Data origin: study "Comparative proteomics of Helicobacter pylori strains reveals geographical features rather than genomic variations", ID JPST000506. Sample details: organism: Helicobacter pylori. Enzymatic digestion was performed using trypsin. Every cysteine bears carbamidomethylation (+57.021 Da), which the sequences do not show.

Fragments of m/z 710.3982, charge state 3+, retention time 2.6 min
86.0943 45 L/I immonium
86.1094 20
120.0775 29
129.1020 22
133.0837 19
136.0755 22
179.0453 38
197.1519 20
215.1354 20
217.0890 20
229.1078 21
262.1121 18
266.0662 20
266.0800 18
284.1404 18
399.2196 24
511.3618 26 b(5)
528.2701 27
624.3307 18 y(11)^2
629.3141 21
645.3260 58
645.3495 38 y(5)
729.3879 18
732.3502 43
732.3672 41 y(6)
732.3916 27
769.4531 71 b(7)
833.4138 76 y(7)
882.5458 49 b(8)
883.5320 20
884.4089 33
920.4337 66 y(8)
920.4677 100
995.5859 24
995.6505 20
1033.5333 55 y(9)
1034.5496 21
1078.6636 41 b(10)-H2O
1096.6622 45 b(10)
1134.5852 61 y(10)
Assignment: KILGVEEIITLSTSPMELR (prob. 99%)
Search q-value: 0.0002 | Neutral mass: 2128.173 Da | Order not shown by the fragments: K1-V5, P15-R19